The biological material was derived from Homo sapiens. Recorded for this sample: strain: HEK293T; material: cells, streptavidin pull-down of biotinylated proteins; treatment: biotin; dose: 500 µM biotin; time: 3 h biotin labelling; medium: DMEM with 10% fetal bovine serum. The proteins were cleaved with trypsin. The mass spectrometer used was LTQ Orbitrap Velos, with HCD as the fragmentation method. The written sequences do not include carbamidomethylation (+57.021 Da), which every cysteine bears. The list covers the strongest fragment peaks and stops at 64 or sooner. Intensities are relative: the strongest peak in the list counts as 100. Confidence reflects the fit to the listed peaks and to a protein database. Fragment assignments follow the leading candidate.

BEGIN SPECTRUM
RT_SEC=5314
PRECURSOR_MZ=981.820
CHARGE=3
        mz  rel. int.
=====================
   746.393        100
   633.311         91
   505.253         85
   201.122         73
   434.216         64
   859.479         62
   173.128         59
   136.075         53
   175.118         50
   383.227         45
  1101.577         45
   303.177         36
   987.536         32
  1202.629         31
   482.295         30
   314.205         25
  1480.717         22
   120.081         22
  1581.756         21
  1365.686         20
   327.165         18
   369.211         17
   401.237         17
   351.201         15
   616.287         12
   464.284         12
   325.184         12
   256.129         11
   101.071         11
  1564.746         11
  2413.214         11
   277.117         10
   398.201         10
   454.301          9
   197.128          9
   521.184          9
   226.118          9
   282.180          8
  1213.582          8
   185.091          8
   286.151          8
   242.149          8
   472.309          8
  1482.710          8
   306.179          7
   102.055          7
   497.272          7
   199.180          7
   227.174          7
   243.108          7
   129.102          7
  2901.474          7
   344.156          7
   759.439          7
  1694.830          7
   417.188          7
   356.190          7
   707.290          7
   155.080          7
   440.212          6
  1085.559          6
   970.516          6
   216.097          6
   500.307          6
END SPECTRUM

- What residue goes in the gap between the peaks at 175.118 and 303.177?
  For a gap of 128.059, the match is glutamine (Q), with residue mass 128.059.

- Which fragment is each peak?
  y1 +R at 175.12, y2 +Q at 303.18, y3 +M at 434.22, y4 +A at 505.25, y5 +Q at 633.31, y6 +L at 746.39, y7 +L at 859.48, y8 +Q at 987.54, y9 +N at 1101.58, y10 +T at 1202.63, y11 +Y at 1365.69, y12 +D at 1480.72, y13 +T at 1581.76, y14 +L at 1694.83, b2 +SL at 201.12, b3 +L at 314.21, b4 +S at 401.24, b5 +V at 500.31, y2-17 at 286.15, y3-17 at 417.19, y5-17 at 616.29, y8-17 at 970.52, y13-17 at 1564.75, b4-18 at 383.23, b5-18 at 482.30, a2 at 173.13, a5 at 472.31, int(LL-28) at 199.18, int(TN) at 216.10, int(LL) at 227.17, int(QL) at 242.15, int(NQ) at 243.11, int(FE) at 277.12, int(TNQ) at 344.16, int(NQL) at 356.19, int(FEED) at 521.18, Q immonium at 101.07, E immonium at 102.06, F immonium at 120.08, Y immonium at 136.08

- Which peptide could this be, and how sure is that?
  SLLSVFEEDAGTLTDYTNQLLQAMQR
P(correct): 99%

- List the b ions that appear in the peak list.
  b2, b3, b4 and b5.

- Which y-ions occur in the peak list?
  y1, y2, y3, y4, y5, y6, y7, y8, y9, y10, y11, y12, y13 and y14.

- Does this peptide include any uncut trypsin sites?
  None.

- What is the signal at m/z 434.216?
  Peak at m/z 434.216, assigned y3: the last 3 residues (MQR), charge 1+.